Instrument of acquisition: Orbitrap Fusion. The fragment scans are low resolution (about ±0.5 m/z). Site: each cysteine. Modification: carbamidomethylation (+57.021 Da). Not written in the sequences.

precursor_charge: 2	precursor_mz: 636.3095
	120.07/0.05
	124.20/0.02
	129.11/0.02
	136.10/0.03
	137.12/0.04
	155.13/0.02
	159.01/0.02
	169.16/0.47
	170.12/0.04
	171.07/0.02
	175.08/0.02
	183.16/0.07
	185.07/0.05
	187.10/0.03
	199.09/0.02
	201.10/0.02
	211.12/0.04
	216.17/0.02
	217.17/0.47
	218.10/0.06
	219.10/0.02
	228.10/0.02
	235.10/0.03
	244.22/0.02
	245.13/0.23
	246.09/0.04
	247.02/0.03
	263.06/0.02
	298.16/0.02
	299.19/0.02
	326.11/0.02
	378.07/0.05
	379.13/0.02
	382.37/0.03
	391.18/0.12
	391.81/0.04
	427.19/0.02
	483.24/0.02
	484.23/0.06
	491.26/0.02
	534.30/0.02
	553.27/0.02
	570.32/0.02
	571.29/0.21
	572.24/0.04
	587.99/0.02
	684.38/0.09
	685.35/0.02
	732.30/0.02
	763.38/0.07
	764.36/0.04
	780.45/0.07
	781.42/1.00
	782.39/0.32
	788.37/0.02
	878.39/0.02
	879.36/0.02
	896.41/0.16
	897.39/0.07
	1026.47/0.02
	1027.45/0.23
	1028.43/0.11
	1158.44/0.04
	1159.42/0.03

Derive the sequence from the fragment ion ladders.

Precursor at m/z 636.3095 and 2+, hence neutral mass 1270.604 Da.

y ladder, starting at 19.018 for water plus a proton, read from the C-terminus:
y 185.07: +166.05 = residues left unassigned
y 427.19: +242.12 = a gap (could be E + L/I, or K/Q + N, in either order)
y 484.23: +57.04 = G
y 571.29: +87.06 = S
y 684.38: +113.09 = L/I
y 781.42: +97.04 = P
y 896.41: +114.99 = D
y 1027.45: +131.04 = M
y 1158.44: +130.99 = M
Spacing between the final y ion and MH+: 113.17 = L/I

Stepping through the b ions from the N-terminus, beginning from a proton (1.007):
b2 245.13: +244.12 = a gap (could be D + E, or F + P, or L/I + M, or M(+15.99) + P, in either order)
b4 491.26: +246.13 = a gap (could be D + M, or F + V, or M(+15.99) + V, in either order)
b 788.37: +297.11 = a gap (could be C(+57.02) + H, in either order)

Putting the steps together: LMMDPLSG<242.12><166.05>. This is not a full sequence. Any L could be I.

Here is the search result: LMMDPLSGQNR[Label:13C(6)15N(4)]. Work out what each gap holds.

242.12: QN, 242.102 by calculation
166.05: R[Label:13C(6)15N(4)], 166.109 by calculation
Its calculated mass is 1270.604 Da, and the precursor gives 1270.604.

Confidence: 0.99
Peak assignments: 185.07 y1, 217.17 a2, 228.10 b2-NH3, 245.13 b2, 391.18 y7 2+, 427.19 y3, 484.23 y4, 491.26 b4, 553.27 y5-H2O, 570.32 b5-H2O, 571.29 y5, 572.24 y5 M+1, 684.38 y6, 685.35 y6 M+1, 763.38 y7-H2O, 781.42 y7, 782.39 y7 M+1, 788.37 b7, 878.39 y8-H2O, 896.41 y8, 897.39 y8 M+1, 1027.45 y9, 1028.43 y9 M+1, 1158.44 y10, 1159.42 y10 M+1